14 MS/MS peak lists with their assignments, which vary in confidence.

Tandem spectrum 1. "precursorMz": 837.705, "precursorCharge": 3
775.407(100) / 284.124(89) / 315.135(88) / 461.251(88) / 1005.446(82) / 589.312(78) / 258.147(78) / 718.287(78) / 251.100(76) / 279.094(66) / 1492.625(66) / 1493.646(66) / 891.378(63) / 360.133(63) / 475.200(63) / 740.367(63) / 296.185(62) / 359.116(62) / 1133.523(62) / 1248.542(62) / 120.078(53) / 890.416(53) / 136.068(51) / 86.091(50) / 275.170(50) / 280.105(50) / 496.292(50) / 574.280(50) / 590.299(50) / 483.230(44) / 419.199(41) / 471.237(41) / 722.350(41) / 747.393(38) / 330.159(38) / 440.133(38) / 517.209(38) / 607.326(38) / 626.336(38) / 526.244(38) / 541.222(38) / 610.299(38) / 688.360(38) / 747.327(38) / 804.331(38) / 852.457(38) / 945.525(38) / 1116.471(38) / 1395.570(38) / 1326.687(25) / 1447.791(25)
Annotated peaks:
120.078: Imm-F
251.100: a2
258.147: y2-NH3
275.170: y2
279.094: b2
359.116: int. DQD
461.251: y3
574.280: b5
589.312: y5
804.331: y13²⁺
890.416: y7
1005.446: y8
1116.471: y9-NH3
1133.523: y9
1248.542: y10
1395.570: y11
1492.625: y12
Best match: DYPVVSIEDPFDQDDWGAWQK with an M+1 precursor 90%

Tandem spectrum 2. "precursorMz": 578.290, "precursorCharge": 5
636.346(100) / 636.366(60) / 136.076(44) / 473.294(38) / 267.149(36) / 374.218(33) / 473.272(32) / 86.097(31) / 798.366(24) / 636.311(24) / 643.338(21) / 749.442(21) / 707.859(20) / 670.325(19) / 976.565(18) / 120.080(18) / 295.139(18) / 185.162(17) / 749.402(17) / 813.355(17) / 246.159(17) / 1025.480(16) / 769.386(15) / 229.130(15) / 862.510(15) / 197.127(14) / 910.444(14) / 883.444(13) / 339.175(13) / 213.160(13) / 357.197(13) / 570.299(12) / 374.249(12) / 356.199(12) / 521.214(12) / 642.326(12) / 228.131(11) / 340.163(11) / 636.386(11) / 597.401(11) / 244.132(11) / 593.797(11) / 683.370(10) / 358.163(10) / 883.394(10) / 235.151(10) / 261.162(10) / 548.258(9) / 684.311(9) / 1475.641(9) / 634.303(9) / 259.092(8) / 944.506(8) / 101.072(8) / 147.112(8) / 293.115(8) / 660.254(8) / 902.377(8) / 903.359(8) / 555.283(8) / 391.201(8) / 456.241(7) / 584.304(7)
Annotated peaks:
86.097: Imm-L/I
101.072: Imm-Q
120.080: Imm-F
136.076: Imm-Y
229.130: y2-NH3
246.159: y2
267.149: a2
295.139: b2
357.197: y3-NH3
374.218: y3
391.201: int. YVQ
473.294: y4
636.346: y5
660.254: b5
749.442: y6
862.510: y7
902.377: b7
976.565: y8
Best match: FFYSDQNVDSRDPVQLNLLYVQAR 90%

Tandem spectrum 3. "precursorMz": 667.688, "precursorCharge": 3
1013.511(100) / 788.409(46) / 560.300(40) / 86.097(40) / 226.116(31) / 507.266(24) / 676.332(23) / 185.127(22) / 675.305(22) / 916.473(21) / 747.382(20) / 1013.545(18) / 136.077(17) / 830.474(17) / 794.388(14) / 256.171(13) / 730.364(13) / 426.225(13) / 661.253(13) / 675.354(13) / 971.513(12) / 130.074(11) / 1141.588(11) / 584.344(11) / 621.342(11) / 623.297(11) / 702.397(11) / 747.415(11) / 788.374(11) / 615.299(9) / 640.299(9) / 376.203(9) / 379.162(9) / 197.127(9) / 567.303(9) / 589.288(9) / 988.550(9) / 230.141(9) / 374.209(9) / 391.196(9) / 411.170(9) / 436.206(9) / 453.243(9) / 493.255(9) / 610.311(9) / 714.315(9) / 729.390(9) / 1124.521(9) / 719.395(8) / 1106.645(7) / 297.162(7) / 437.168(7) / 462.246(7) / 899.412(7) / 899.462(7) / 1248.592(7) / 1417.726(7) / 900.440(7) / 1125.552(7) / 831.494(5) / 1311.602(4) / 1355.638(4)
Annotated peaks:
86.097: Imm-L/I
136.077: Imm-Y
185.127: b2
256.171: b3
374.209: y3
379.162: int. TNY
507.266: y8²⁺
560.300: y4
567.303: b6-NH3
584.344: b6
729.390: b7-H2O
730.364: b7-NH3
747.415: b7
788.409: y6
900.440: y15-NH3²⁺
916.473: y7
971.513: b9-NH3
988.550: b9
1013.511: y8
1141.588: y9
1417.726: y11
Best match: LAALTNYLQPQLDWQAR 99%
From protein: Transport and Golgi organization protein 2 homolog (TANGO2, Q6ICL3)

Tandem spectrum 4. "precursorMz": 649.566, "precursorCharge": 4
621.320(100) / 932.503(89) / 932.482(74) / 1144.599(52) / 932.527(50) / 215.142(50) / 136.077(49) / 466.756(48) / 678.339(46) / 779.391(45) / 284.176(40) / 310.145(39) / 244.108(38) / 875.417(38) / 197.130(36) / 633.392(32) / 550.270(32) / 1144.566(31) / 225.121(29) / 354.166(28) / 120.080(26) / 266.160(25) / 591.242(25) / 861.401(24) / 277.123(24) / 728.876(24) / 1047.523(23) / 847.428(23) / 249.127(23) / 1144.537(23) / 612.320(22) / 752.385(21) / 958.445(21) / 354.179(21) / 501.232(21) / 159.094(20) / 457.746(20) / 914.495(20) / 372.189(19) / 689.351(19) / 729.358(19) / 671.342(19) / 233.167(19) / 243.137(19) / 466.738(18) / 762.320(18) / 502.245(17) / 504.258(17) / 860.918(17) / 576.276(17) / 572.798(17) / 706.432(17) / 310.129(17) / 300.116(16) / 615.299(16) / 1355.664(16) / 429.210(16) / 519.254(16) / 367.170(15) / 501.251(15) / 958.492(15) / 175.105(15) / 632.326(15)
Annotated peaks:
120.080: Imm-F
136.077: Imm-Y
159.094: Imm-W
215.142: a2
225.121: b2-H2O
243.137: b2
244.108: int. GW
266.160: y2-H2O
284.176: y2
354.166: b3-H2O
457.746: y8-H2O²⁺
466.756: y8²⁺
501.232: b4-H2O
519.254: b4
572.798: y10²⁺
612.320: y11-H2O²⁺
621.320: y11²⁺
632.326: b5
633.392: y5
671.342: b6-H2O
678.339: y13²⁺
689.351: b6
728.876: y14²⁺
779.391: y15²⁺
860.918: y16²⁺
875.417: b7
914.495: y8-H2O
932.503: y8
1047.523: y9
1144.566: y10
1355.664: y13
Best match: ELEFLGWYTTGGPPDPSDIHVHK 99%
From protein: COP9 signalosome complex subunit 6 (COPS6, Q7L5N1)

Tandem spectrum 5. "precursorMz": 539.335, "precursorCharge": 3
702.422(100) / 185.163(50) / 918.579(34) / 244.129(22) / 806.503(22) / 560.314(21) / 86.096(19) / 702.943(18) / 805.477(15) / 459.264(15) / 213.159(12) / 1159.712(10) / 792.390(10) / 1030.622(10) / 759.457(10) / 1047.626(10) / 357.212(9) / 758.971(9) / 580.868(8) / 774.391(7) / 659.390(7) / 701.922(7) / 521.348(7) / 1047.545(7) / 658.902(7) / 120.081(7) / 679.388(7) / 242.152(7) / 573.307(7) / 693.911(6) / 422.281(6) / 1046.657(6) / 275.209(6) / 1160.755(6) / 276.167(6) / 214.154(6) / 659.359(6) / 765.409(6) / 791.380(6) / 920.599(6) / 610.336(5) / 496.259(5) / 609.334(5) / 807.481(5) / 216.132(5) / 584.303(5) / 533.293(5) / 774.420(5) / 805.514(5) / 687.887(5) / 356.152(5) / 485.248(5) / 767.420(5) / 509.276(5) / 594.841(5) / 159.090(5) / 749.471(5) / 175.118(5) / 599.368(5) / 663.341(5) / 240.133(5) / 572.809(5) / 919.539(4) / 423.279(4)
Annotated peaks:
86.096: Imm-L/I
120.081: Imm-F
175.118: y1
185.163: a2
213.159: b2
580.868: y10²⁺
658.902: y11²⁺
693.911: y12-NH3²⁺
702.422: y12²⁺
758.971: y13²⁺
919.539: y8
Best match: VLSRKLVAIFNLSR 80%; or VISGVLQLGNIVFKK with an M+1 precursor 5%; or another sequence or form 15%
The evidence is split between these peptides.

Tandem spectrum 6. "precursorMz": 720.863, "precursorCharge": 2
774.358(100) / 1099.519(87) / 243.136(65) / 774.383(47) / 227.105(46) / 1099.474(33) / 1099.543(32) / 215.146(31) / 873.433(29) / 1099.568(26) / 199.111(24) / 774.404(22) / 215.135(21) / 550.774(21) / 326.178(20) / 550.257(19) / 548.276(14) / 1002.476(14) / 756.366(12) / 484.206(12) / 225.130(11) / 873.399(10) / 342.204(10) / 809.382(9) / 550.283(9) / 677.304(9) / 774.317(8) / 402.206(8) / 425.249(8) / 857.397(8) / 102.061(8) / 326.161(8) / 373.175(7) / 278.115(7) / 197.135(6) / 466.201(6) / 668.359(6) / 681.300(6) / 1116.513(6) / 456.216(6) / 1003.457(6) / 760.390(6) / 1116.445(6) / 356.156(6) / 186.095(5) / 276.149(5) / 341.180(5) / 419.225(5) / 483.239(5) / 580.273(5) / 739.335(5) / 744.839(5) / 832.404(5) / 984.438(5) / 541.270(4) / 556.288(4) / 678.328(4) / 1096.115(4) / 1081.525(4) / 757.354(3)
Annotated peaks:
215.135: a2
227.105: int. PE
243.136: b2
342.204: b3
402.206: y4-NH3
419.225: y4
484.206: int. PEEQ
541.270: y10-H2O²⁺
548.276: y5
550.257: y10²⁺
550.283: b5-H2O
677.304: y6
756.366: y7-H2O
774.358: y7
873.433: y8
1002.476: y9
1081.525: y10-H2O
1099.519: y10
Best match: ELVPEVPEEQGSK 99%
From protein: Microtubule-associated protein 1A (MAP1A, P78559)

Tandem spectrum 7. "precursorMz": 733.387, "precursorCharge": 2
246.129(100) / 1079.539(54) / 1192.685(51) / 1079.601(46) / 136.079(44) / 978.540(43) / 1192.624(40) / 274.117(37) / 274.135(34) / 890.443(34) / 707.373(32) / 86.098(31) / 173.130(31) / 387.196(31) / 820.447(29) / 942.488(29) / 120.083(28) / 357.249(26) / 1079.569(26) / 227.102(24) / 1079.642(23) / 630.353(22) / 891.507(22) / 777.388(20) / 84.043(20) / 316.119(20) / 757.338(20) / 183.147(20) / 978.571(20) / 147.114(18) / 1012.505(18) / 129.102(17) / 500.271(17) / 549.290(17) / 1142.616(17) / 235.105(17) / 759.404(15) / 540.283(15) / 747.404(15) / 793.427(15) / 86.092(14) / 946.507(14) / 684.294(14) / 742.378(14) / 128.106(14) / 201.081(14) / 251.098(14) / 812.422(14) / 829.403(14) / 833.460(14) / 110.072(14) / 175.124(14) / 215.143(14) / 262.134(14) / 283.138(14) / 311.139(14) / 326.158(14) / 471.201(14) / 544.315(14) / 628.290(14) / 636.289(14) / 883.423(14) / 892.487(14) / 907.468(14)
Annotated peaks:
84.043: Imm-Q-NH3
86.098: Imm-L/I
246.129: a2
274.117: b2
387.196: b3
540.283: y10²⁺
544.315: y5
707.373: y6
759.404: b7
820.447: y7
891.507: y8
978.540: y9
1079.569: y10
1192.685: y11
Best match: C[+57.0215]LLTSAIYALQGR 99%
From protein: Superkiller complex protein 3 (SKIC3, Q6PGP7)

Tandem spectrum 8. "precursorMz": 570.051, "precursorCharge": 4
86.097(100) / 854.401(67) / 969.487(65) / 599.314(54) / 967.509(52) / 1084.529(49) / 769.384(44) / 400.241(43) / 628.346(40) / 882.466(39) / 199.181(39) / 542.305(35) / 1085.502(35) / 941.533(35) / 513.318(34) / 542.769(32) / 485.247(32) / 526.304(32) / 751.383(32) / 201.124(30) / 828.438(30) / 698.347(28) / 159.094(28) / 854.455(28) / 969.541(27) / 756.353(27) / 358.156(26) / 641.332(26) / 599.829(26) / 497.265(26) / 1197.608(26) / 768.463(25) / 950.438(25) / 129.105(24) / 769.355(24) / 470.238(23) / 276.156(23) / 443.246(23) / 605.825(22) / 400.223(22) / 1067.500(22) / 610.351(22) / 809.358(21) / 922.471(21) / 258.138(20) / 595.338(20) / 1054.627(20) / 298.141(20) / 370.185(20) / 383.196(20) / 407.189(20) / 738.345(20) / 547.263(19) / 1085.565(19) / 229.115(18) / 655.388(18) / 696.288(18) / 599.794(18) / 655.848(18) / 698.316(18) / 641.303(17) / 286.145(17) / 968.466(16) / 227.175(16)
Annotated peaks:
86.097: Imm-L/I
159.094: Imm-W
199.181: int. LL-CO
201.124: int. SL
227.175: int. LL
276.156: y2
358.156: b3
485.247: y8²⁺
526.304: y4
542.769: y9²⁺
599.314: y10²⁺
641.332: y5
655.848: y11²⁺
751.383: y6-H2O
769.384: y6
854.401: b8
882.466: y7
967.509: b9
969.487: y8
1067.500: y9-NH3
1084.529: y9
1197.608: y10
Best match: NGWKPVGDLLIDSLQDHIEK 99%
From protein: Utrophin (UTRN, P46939)

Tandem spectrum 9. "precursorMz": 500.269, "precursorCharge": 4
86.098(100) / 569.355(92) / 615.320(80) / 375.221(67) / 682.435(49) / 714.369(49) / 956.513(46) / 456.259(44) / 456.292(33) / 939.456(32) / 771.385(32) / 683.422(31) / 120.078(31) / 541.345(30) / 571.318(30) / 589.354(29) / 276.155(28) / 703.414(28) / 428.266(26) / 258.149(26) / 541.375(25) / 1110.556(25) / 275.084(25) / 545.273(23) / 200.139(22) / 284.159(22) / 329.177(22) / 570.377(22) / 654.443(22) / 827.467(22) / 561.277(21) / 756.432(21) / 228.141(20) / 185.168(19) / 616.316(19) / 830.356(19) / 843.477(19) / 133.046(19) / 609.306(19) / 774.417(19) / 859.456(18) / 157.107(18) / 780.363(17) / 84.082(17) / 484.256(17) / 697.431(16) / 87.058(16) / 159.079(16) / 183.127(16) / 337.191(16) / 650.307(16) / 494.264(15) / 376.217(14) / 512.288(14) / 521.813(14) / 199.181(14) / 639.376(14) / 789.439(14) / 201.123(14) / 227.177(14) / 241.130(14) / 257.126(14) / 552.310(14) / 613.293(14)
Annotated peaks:
86.098: Imm-L/I
276.155: y2
375.221: y3
569.355: b4
589.354: y5
654.443: a5
682.435: b5
956.513: b7
Best match: RWLLLC[+57.0215]NPGLADTIVEK 90%
From protein: Glycogen phosphorylase, brain form (PYGB, P11216)

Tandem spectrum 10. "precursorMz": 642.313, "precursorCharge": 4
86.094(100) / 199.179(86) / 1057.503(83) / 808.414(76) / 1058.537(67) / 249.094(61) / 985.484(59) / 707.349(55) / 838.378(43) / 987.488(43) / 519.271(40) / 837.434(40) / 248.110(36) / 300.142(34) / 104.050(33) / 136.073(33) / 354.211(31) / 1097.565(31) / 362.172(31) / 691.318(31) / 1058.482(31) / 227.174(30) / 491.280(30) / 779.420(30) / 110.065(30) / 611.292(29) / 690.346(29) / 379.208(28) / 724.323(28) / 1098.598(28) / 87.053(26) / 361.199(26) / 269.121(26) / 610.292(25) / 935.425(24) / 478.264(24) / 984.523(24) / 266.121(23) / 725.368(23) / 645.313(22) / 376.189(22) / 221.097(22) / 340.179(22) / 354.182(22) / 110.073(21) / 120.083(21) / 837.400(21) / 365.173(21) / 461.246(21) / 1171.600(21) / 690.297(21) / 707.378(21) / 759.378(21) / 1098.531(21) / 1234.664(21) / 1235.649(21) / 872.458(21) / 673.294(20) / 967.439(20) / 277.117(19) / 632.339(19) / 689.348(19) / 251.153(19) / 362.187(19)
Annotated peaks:
86.094: Imm-L/I
87.053: Imm-N
104.050: Imm-M
110.073: Imm-H
120.083: Imm-F
136.073: Imm-Y
249.094: b2
269.121: int. NPG
362.187: b3
376.189: y3
461.246: b4
610.292: y5
673.294: b6-NH3
724.323: y6
808.414: y14²⁺
837.434: y7
967.439: y8-NH3
1097.565: y9
Best match: [-17.0265]-QHIVNDM[+15.9949]NPGNLHLFINAYNSR 90%
From protein: Protein NDRG1 (NDRG1, Q92597)

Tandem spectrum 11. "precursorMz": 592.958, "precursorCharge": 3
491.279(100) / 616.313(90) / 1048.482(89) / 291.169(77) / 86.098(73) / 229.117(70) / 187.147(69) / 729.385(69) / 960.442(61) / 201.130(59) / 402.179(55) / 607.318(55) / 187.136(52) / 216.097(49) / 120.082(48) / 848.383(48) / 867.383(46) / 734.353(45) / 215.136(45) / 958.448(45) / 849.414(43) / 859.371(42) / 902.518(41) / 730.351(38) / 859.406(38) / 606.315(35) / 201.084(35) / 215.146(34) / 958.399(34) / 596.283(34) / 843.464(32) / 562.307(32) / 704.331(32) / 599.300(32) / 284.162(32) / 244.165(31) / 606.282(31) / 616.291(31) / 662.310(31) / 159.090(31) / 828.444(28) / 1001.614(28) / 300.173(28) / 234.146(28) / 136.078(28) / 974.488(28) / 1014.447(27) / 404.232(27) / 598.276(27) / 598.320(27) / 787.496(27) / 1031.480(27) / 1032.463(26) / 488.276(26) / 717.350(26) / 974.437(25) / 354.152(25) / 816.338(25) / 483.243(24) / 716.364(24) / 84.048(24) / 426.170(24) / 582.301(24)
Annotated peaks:
86.098: Imm-L/I
159.090: Imm-W
187.147: a2
215.136: b2
234.146: y2
284.162: b3-H2O
291.169: y3
402.179: int. SQW
491.279: y5
606.315: y6
616.313: b5
716.364: y7-H2O
717.350: y7-NH3
729.385: b6
960.442: y9-NH3
1031.480: y10-NH3
1048.482: y10
Best match: TLSQWIAENQDSLGSK 90%
From protein: Mannose-6-phosphate isomerase (MPI, P34949)

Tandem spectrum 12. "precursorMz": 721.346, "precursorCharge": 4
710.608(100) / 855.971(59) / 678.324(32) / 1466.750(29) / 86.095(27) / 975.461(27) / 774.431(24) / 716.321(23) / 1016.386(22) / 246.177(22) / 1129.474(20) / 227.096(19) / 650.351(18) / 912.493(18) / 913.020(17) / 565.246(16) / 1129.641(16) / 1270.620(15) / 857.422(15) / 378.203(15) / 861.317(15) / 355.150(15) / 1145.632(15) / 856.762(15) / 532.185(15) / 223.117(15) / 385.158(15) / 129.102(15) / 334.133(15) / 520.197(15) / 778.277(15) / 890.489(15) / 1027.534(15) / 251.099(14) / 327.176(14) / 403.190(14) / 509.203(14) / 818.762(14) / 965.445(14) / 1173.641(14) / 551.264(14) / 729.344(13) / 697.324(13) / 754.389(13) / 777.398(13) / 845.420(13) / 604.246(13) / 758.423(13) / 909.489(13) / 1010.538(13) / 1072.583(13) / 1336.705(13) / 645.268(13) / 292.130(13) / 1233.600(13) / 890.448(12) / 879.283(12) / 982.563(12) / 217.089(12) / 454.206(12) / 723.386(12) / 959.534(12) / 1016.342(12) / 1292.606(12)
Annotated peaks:
86.095: Imm-L/I
129.102: y1-H2O
532.185: b4
645.268: b5
678.324: y6
777.398: y7
857.422: y15²⁺
890.489: y8
1027.534: y9
1270.620: y11
Best match: NQEC[+57.0215]IALPENIC[+57.0215]GIGWHLVGNSC[+57.0215]LK 90%
From protein: Attractin (ATRN, O75882)

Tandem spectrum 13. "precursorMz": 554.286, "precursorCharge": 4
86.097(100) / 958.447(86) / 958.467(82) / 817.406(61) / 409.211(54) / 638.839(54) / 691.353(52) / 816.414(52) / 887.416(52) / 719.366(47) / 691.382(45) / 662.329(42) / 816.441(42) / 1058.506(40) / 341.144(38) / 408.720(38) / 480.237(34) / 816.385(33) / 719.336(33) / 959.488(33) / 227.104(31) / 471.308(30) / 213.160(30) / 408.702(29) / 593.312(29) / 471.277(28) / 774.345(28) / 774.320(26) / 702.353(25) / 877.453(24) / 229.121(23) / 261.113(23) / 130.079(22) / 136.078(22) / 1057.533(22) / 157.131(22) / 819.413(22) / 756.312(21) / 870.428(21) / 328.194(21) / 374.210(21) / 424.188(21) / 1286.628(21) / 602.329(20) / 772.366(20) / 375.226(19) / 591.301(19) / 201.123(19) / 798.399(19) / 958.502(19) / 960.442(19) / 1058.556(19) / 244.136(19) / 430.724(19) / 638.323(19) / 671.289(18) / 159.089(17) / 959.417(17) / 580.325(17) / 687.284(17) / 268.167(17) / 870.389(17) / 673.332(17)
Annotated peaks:
86.097: Imm-L/I
268.167: int. IPG
341.144: int. PGAD
375.226: y3
591.301: y5
662.329: y6
719.366: y7
774.345: b7
798.399: y8-H2O
816.414: y8
887.416: b8
958.467: b9
1057.533: b10
Best match: SVTHFDSLAVIDIPGADTLDK 90%
From protein: Long-chain-fatty-acid--CoA ligase 4 (ACSL4, O60488)

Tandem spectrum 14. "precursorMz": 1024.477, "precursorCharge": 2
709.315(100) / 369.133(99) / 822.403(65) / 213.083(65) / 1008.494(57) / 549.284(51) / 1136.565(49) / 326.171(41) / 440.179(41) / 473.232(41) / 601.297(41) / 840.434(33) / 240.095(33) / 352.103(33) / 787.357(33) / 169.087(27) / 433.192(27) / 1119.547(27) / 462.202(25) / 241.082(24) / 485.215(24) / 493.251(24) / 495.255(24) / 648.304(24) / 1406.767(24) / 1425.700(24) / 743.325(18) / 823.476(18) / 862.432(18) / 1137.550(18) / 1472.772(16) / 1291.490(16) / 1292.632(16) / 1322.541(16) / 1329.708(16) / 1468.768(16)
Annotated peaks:
240.095: b2
326.171: int. PDL
440.179: b4
549.284: y5
601.297: int. PDLFQ
709.315: y6
822.403: y7
1008.494: y8
Best match: [-17.0265]-QQEAPDLFQWLC[+57.0215]SDSLK 90%
From protein: Protein disulfide isomerase CRELD1 (CRELD1, Q96HD1)

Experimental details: The analysed material came from Homo sapiens. Peptides were produced with trypsin as the protease. MS/MS acquired on TripleTOF 5600.